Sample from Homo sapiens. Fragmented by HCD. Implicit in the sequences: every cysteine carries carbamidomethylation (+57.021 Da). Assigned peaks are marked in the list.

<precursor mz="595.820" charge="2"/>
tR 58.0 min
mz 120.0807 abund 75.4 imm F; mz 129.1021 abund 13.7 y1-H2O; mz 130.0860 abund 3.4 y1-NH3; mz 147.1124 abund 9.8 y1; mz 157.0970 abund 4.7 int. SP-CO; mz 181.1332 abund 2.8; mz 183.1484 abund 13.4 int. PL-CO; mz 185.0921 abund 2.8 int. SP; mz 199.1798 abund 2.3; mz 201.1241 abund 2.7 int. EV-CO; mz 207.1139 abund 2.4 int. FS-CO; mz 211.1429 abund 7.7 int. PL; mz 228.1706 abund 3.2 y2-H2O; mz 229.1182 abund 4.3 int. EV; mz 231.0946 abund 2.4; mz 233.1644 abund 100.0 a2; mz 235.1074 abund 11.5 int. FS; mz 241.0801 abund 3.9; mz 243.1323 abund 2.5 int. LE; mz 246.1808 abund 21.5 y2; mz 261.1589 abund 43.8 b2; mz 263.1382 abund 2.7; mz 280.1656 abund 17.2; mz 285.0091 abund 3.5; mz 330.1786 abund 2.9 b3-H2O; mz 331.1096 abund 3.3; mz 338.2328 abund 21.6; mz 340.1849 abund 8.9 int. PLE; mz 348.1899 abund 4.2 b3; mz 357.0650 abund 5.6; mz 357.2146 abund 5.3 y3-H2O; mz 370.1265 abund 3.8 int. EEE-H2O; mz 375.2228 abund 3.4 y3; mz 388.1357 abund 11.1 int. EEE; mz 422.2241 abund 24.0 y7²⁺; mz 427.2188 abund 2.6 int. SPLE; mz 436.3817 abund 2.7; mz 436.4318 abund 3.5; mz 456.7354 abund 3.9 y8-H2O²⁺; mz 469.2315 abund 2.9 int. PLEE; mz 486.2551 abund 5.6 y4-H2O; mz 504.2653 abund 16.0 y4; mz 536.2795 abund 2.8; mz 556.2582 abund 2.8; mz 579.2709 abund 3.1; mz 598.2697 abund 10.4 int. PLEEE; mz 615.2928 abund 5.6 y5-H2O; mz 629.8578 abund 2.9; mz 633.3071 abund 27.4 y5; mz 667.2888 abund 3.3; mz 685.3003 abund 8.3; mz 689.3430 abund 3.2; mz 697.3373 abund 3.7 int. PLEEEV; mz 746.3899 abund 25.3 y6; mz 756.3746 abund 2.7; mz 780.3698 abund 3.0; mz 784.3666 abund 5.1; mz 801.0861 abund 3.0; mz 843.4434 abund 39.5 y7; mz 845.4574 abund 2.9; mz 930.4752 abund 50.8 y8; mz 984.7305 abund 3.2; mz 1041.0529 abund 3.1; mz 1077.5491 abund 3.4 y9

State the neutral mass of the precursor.
A neutral mass of 1189.625 Da follows from (m/z − 1.00728) × 2.

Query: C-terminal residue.
Lysine [K].

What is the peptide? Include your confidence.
{"IFSPLEEEVK": 0.99}

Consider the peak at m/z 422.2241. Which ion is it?
The ion y7²⁺ gives the peak at m/z 422.2241; it corresponds to the last 7 residues (PLEEEVK), charge 2+.

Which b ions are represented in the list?
b2 and b3.

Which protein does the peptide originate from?
Guanylate-binding protein 1 (GBP1, P32455), residues 414 to 423; it is shared, with other genes numbering 1.